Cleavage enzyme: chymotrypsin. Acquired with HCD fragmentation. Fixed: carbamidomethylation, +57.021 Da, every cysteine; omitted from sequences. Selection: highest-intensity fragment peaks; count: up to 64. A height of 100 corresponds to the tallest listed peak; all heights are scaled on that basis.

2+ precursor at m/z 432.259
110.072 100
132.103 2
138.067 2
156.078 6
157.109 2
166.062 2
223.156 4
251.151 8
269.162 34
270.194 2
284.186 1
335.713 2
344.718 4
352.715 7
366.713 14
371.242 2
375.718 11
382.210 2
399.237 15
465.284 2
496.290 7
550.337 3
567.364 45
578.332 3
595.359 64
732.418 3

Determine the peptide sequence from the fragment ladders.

Precursor: m/z 432.259; charge: 2+; neutral mass: 862.503 Da.

y series, read from the C-terminus, beginning at water plus a proton (19.018):
y1 132.103: +113.085 = L/I
y2 269.162: +137.059 = H
y4 465.284: +196.122 = possibly P + V
MH+ exceeds the last y ion by 398.23, corresponding to unidentified residues

b series, read from the N-terminus, beginning at a proton (1.007):
b2 270.194: +269.187 = possibly L/I + R
b3 399.237: +129.043 = E
b4 496.290: +97.053 = P
b5 595.359: +99.069 = V
b6 732.418: +137.059 = H
Gap between the last b ion and the whole peptide (MH+, less water): 113.08 = L/I

These steps get as far as {269.187}EPVHL, leaving the gaps open. L is written for L/I.

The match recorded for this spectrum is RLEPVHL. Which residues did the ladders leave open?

269.187 = RL (calculated 269.185)
Its calculated mass is 862.502 Da, and the precursor gives 862.503.

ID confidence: 99%
What each peak is: 110.072 -> imm. H, 132.103 -> y1, 251.151 -> y2-H2O, 269.162 -> y2, 270.194 -> b2, 366.713 -> b6^2+, 371.242 -> a3, 382.210 -> b3-NH3, 399.237 -> b3, 465.284 -> y4, 496.290 -> b4, 567.364 -> a5, 578.332 -> b5-NH3, 595.359 -> b5, 732.418 -> b6